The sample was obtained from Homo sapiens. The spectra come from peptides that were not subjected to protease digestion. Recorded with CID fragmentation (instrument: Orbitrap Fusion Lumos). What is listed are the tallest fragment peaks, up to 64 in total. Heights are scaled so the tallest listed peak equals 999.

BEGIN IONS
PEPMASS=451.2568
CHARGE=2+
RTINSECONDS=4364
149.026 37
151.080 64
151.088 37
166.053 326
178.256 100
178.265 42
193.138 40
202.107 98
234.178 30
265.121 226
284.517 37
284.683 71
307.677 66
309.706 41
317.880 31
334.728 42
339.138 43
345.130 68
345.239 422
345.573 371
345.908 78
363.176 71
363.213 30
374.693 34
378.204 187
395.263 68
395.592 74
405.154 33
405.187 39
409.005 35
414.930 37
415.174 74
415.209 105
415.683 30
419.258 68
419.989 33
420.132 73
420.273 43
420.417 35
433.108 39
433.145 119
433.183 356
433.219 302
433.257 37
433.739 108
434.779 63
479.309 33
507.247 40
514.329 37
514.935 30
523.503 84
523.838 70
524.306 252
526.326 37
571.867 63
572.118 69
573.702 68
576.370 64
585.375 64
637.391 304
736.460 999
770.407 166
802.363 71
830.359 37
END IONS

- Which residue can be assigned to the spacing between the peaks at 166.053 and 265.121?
  A gap of 99.068 fits valine (V), residue mass 99.068.

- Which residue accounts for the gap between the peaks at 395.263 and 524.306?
  The step is 129.043; glutamate (E) has residue mass 129.043 and matches it.

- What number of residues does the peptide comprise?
  8 residues.

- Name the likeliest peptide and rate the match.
  LPALEIVM(ox) (very likely)

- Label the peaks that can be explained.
  y1 = 166.053, y2 = 265.121, y3 = 378.204, b4 = 395.263, p-CH4SO(2+) = 419.258, y4 = 507.247, b5 = 524.306, b6 = 637.391, b7 = 736.460, y7-H2O = 770.407

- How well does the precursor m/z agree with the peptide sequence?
  The expected m/z is 451.2568, making the error 0.0 ppm.

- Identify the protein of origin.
  Serine/threonine-protein phosphatase 4 regulatory subunit 3B (PPP4R3B, Q5MIZ7), residues 365 to 372.

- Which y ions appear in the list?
  y1, y2, y3 and y4.

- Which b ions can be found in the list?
  b4, b5, b6 and b7.